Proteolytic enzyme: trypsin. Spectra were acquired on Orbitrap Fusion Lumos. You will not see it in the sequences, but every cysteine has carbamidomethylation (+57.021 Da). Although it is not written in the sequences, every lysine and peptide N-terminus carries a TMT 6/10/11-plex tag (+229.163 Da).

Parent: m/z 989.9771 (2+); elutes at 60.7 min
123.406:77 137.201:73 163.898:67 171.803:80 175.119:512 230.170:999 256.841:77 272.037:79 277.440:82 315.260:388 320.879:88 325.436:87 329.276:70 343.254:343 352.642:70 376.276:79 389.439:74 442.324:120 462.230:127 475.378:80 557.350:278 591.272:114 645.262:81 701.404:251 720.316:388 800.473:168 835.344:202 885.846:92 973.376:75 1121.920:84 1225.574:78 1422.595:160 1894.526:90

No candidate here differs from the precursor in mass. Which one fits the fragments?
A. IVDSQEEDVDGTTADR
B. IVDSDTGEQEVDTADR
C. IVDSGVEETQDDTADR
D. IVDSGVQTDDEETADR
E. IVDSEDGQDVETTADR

Candidate D: IVDSGVQTDDEETADR. The counts of b and y ions that match are 6 for A, 6 for B, 8 for C, 11 for D and 6 for E.

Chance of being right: 99%
Peak identities: 175.12 y1, 462.23 y4, 591.27 y5, 720.32 y6, 835.34 y7, 1422.60 y13, 343.25 b1, 442.32 b2, 557.35 b3, 701.40 b5, 800.47 b6, 315.26 a1, 230.17 intact tag